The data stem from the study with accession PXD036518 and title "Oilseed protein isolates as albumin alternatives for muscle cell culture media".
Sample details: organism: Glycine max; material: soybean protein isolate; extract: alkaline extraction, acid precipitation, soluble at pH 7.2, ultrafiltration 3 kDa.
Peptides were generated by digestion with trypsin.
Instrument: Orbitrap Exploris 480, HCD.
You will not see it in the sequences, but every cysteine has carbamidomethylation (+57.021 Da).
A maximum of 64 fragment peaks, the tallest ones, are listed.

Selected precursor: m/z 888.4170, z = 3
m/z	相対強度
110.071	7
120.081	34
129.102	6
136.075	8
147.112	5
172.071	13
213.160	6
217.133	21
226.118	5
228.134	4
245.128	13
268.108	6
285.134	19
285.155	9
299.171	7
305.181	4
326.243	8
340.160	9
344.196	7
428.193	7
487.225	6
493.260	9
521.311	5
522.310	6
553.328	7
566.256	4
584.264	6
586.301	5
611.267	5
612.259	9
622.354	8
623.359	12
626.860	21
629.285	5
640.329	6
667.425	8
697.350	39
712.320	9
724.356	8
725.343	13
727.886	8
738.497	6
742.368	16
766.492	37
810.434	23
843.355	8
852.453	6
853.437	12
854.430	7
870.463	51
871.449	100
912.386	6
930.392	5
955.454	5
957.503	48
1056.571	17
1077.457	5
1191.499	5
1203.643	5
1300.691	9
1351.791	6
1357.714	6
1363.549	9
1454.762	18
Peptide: FHPMAQMSFNDGPFVFLGFSTSAK (0.99)
PTMs: none | Chemical formula: C124H175N29O33S2 | Theoretical neutral mass: 2662.2349 Da | Matched intensity: 38% | Bonds covered: 18 of 23 | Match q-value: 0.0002 | Protein: Cupin type-1 domain-containing protein (LOC100780895, K7K4G2) | Position in protein: 337-360 | Protein's organism: Glycine max | Order not shown by the fragments: F1-H2, P3-A5, S20-T21, S22-A23
Assignments: 147.11 = y1 +K, 305.18 = y3 +SA, 493.26 = y5 +ST, 640.33 = y6 +F, 697.35 = y7 +G, 810.43 = y8 +L, 957.50 = y9 +F, 1056.57 = y10 +V, 1203.64 = y11 +F, 1300.69 = y12 +P, 1357.71 = y13 +G, 285.13 = b2 +FH, 584.26 = b5 +PMA, 712.32 = b6 +Q, 843.36 = b7 +M, 930.39 = b8 +S, 1077.46 = b9 +F, 1191.50 = b10 +N, 1363.55 = b12 +DG, 129.10 = y1-H2O, 566.26 = b5-H2O, 912.39 = b8-H2O, 344.20 = int PFV, 428.19 = int PMAQ, 110.07 = H immonium, 120.08 = F immonium